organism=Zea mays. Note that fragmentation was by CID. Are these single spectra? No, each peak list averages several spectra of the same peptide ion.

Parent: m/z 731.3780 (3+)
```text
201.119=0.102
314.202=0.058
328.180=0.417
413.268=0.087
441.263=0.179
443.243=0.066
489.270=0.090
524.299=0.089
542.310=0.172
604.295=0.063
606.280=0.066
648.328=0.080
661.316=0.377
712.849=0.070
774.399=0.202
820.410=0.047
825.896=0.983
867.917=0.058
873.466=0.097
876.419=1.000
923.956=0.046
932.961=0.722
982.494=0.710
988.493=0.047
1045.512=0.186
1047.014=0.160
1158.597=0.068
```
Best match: VEVITPEEHLGDVIGDLNSR
Assignment confidence: 99%
Close rivals: nothing close
Chemical formula: C94H154N26O34
Calculated monoisotopic mass: 2191.1121 Da
Order taken from the database: P6-E7, L17-R20
Labelled peaks: 201.119 a2, 314.202 internal VIT, 328.180 b3, 413.268 a4, 441.263 b4, 443.243 internal EVIT, 489.270 y4, 524.299 b5-H2O, 542.310 b5, 604.295 y5, 606.280 internal PEEHL, 648.328 y12²⁺, 661.316 y6, 712.849 y13²⁺, 774.399 y7, 825.896 y15²⁺, 873.466 y8, 876.419 y16²⁺, 923.956 y17-H2O²⁺, 932.961 y17²⁺, 982.494 y18²⁺, 988.493 y9, 1045.512 y10, 1047.014 y19²⁺, 1158.597 y11